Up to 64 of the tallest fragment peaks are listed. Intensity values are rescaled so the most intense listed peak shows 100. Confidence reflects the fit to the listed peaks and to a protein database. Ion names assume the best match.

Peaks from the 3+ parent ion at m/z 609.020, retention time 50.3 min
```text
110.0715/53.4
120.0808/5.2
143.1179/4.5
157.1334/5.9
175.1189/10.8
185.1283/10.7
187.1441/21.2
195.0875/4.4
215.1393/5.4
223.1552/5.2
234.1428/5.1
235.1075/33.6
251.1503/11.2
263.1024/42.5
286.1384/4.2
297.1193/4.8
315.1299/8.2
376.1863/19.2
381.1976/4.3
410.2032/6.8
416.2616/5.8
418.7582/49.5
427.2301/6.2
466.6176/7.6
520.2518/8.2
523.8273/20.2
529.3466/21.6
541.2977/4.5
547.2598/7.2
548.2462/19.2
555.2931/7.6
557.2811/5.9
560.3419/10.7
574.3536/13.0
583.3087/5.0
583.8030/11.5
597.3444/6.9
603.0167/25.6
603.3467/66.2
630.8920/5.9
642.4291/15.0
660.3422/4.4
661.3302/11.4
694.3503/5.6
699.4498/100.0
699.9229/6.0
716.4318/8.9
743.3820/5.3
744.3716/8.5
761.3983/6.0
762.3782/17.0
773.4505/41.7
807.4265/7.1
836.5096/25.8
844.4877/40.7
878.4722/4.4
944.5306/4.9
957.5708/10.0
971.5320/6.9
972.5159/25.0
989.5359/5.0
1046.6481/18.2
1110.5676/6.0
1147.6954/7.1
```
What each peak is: 175.1189 y1 +R, 416.2616 y3 +QL, 529.3466 y4 +L, 642.4291 y5 +I, 699.4498 y6 +G, 836.5096 y7 +H, 418.7582 y7++, 1046.6481 y9 +PL, 523.8273 y9++, 1147.6954 y10 +T, 574.3536 y10++, 630.8920 y11++ +L, 315.1299 b3 +QGE, 989.5359 b9, 297.1193 b3-H2O, 410.2032 b4-H2O, 547.2598 b5-H2O, 548.2462 b5-NH3, 660.3422 b6-H2O, 661.3302 b6-NH3, 761.3983 b7-H2O, 762.3782 b7-NH3, 381.1976 b7-H2O++, 971.5320 b9-H2O, 972.5159 b9-NH3, 555.2931 b10-NH3++, 583.3087 b11-H2O++, 583.8030 b11-NH3++, 603.0167 p-H2O+++, 603.3467 p-NH3+++, 187.1441 int LT-CO, 195.0875 int HG, 215.1393 int LT, 223.1552 int LH-CO, 251.1503 int LH, 110.0715 Imm-H
Peptide: QGELHLTPLHGILQLR
Conf.: 99%
Mods: none | Molecular formula: C82H137N25O22 | Calculated mass: 1824.0370 Da | Protein match: DNA-directed RNA polymerase III subunit RPC5 (POLR3E, Q9NVU0) | Position in protein: 121-136 | Organism: Homo sapiens | Order taken from the database: Q1-E3, L4-H5, P8-L9, Q14-L15

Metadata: The sample was taken from Homo sapiens. Digestion: trypsin. Fragmentation by HCD.